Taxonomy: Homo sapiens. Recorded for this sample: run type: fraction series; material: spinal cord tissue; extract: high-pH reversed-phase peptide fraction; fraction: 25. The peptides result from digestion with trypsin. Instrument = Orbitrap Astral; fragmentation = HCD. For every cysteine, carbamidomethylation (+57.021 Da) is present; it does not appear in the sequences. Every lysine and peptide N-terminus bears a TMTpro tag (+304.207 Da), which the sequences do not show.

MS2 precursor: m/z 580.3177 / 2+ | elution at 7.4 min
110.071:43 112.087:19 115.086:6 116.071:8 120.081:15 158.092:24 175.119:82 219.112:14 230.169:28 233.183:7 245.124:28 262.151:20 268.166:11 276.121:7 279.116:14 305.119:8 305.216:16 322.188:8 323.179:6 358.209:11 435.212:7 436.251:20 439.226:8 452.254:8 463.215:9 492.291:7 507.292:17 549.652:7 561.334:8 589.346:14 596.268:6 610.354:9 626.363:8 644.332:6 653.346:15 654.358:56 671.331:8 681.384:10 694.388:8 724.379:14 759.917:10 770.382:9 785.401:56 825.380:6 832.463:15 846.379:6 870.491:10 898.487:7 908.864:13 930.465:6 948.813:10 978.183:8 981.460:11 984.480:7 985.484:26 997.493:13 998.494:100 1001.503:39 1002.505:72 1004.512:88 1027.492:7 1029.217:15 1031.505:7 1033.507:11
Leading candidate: MAFMISR
Match confidence: 99%
PTMs: only the fixed ones; Chemical formula: C45[13C]7H87N11[15N]2O12S2; Share of listed intensity explained: 36%; Cleavages seen: 6 of 6; Protein's organism: Homo sapiens; Observed mass: 1158.621 Da; Termini: one end was not made by the enzyme; Order taken from the database: none
Explained peaks: imm. R-NH3 (112.087), imm. F (120.081), y(1)-NH3+ (158.092), y(1)+ (175.119), y(2)-NH3+ (245.124), y(2)+ (262.151), tag ion (305.216), y(3)-NH3+ (358.209), b(1)+ (436.251), b(2)+ (507.292), a(3)+ (626.363), y(5)+ (653.346), b(3)+ (654.358), y(6)+ (724.379), b(4)+ (785.401), a(5)+ (870.491), b(5)+ (898.487)